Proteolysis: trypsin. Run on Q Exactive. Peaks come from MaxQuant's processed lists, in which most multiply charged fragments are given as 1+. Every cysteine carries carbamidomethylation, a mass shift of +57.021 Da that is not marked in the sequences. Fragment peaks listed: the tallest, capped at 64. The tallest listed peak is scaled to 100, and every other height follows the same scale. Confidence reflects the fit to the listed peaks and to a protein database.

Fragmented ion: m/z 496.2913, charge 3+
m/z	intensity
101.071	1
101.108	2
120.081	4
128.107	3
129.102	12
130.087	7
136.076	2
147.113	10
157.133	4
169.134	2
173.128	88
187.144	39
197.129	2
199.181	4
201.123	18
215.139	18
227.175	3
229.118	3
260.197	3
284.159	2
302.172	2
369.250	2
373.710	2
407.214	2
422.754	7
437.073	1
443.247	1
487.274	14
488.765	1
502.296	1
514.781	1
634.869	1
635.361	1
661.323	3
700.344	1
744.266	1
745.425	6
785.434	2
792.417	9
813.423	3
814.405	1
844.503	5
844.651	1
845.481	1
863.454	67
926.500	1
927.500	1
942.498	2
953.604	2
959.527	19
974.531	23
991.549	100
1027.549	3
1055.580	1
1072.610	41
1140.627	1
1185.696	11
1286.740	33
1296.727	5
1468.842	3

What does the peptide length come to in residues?
A total of 13 residues.

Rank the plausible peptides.
#1 SLTLLDVSRNQLK 99%

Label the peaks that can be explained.
imm(Q) (101.071), imm(K) (101.108), y1-H2O (129.102), y1-NH3 (130.087), y1 (147.113), a2 (173.128), int(LT-CO) (187.144), int(LT-H2O) (197.129), int(LL-CO) (199.181), b2 (201.123), int(LT) (215.139), int(LL) (227.175), int(LD) (229.118), y2 (260.197), b3-H2O (284.159), b3 (302.172), y7++ (422.754), int(TLLD) (443.247), y4 (502.296), y11-H2O++ (634.869), y11-NH3++ (635.361), y6 (745.425), y7 (844.503), y8-NH3 (942.498), y8 (959.527), y9-NH3 (1055.580), y9 (1072.610), y10 (1185.696), y11 (1286.740)

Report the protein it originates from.
Fibromodulin (fmoda, Q4V9E0), residues 190 to 202.

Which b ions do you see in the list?
b2 and b3.

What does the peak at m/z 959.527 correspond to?
At m/z 959.527 the ion is y8, which denotes the last 8 residues (DVSRNQLK), charge 1+.

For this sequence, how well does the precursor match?
Calc. m/z 496.2911, error +0.4 ppm.